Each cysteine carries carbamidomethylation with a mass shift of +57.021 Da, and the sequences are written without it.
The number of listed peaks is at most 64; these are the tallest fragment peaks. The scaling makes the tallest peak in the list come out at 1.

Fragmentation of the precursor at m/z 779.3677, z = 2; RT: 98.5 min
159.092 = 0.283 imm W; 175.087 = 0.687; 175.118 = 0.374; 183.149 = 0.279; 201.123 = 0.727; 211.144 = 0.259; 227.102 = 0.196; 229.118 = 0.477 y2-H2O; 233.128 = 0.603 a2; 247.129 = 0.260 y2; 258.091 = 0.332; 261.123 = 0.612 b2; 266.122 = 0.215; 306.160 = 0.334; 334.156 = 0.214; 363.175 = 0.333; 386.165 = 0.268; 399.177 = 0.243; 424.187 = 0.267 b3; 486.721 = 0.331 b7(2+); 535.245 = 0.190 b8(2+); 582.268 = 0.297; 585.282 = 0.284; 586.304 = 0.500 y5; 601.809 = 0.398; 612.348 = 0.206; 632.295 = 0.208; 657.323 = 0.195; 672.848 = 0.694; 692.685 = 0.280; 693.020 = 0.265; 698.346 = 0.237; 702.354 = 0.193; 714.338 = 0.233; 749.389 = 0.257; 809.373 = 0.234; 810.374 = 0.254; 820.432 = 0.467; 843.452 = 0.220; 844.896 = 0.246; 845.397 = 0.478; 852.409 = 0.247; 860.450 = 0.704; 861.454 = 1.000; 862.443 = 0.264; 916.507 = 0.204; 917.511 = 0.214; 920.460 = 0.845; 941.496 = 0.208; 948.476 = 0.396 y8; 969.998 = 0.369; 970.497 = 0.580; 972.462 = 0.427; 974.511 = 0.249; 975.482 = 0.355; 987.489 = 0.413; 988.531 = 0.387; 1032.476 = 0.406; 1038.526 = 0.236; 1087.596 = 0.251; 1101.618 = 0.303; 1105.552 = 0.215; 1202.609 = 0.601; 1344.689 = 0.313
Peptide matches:
  YPYWPHQPIEDL | high
Modified residues: none
Explained intensity: 17%
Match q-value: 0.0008
Protein's organism: Cricetulus griseus

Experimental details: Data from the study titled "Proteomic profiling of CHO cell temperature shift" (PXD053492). Source species: Cricetulus griseus. Experimental condition: strain: CHO-K1 (monoclonal antibody producing); material: cells; medium: SFM-II; treatment: temperature shift to 31 °C. The digesting enzyme was trypsin. Which instrument and fragmentation? Orbitrap Eclipse and HCD.